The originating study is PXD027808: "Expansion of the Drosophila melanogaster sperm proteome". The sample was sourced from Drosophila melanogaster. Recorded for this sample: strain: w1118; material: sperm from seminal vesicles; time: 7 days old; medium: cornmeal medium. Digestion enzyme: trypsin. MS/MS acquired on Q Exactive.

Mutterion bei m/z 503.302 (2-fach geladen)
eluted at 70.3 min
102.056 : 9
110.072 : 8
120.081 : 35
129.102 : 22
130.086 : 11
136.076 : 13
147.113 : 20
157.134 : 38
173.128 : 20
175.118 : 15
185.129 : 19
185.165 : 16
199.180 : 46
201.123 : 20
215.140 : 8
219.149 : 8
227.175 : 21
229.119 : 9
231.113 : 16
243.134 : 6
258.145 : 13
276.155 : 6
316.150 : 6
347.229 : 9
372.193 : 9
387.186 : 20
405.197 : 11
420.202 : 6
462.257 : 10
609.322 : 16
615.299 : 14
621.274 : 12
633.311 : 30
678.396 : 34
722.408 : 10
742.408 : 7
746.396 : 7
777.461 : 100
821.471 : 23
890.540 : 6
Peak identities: 147.113 = y1 | 347.229 = y3 | 462.257 = y4 | 609.322 = y5 | 722.408 = y6 | 821.471 = y7 | 185.129 = b2 | 746.396 = b7 | 129.102 = y1-H2O | 130.086 = y1-NH3 | 157.134 = a2 | 316.150 = N(+0.98)SL internal | 120.081 = Imm-F
Best candidate: AIVLFN(+0.98)SLK, firm, 99%
Calculated mass: 1004.5906 Da
Explained intensity: 32%
Backbone bonds with an ion: 7 of 8
Protein: GH25986p (knon, Q8MSH2)
Neutral mass: 1004.589 Da